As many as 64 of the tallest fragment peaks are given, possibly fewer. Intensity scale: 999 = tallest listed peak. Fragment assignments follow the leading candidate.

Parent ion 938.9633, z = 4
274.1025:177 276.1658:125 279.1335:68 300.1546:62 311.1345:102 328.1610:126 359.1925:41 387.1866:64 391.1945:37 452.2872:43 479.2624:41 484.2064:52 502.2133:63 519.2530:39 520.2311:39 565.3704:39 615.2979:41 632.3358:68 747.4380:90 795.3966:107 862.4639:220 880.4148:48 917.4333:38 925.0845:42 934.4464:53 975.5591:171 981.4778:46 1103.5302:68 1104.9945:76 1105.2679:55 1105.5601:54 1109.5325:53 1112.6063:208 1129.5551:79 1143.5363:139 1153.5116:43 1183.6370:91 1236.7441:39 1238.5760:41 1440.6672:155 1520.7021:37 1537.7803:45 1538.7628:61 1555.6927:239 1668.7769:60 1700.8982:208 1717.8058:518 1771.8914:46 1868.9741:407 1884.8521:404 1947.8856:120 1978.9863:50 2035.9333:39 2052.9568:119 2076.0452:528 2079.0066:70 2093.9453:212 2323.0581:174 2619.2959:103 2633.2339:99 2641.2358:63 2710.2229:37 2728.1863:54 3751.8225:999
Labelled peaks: 747.4380 y7, 862.4639 y8, 1112.6063 y10, 1183.6370 y11, 1700.8982 y16, 1868.9741 y18, 359.1925 b4, 1440.6672 b14, 1555.6927 b15, 1668.7769 b16, 1884.8521 b18, 2052.9568 b20, 2641.2358 b26, 2035.9333 b20-NH3, 300.1546 internal-LDA
Peptide call: GSITSVQAIYVPADDLTDPAPATTFAHLDATTVLSR + a calcium ion in place of two protons (+37.947 Da) (site open) [0.40]; alternatively something else [0.60]
Neutral mass: 3751.824 Da

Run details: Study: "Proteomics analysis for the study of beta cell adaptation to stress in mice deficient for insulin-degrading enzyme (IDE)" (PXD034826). The specimen is from Mus musculus. Experimental condition: strain: NOD; material: pancreatic islets. Proteins were subjected to digestion with trypsin. Measured on timsTOF. Charge deconvolution was applied to those fragments whose charge was readable.